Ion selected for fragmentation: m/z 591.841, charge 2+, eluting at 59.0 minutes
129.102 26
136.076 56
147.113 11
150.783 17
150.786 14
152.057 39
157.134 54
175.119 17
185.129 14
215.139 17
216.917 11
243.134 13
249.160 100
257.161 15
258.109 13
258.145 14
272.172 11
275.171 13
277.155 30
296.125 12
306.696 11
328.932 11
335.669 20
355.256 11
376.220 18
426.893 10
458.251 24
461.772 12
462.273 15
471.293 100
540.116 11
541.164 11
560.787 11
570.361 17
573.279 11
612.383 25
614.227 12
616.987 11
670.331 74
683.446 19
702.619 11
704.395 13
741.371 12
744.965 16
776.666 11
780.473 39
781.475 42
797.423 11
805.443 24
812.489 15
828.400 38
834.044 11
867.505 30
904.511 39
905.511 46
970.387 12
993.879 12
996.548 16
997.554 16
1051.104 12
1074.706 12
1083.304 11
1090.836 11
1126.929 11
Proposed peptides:
1. LEQELVPVQK (99%)
Modifications: none
Monoisotopic mass: 1181.6656 Da
Share of listed intensity explained: 19%
Backbone bonds with an ion: 7 of 9
Residues the ladder does not order: L1-E2, P7-V8
Peaks accounted for: y4 471.293 | y1-H2O 129.102 | y6 683.446 | a2 215.139 | y5 570.361 | y2-H2O 257.161 | y7 812.489 | y2-NH3 258.145 | y2 275.171 | b2 243.134 | y8-H2O(2+) 461.772 | y1 147.113
Probably mixed in: AIESPAPGIVAR [z=2] - y1 175.119 | b2 185.129 | y6 612.383 | y8 780.473 | y9 867.505 | y10 996.548

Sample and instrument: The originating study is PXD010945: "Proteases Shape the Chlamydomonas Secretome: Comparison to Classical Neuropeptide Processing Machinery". The origin of the sample is Chlamydomonas reinhardtii. Recorded for this sample: material: soluble secretome of mating gametes; extract: SDS-PAGE gel slice, tryptic digest. Protease used: trypsin. MS instrument: Orbitrap Fusion.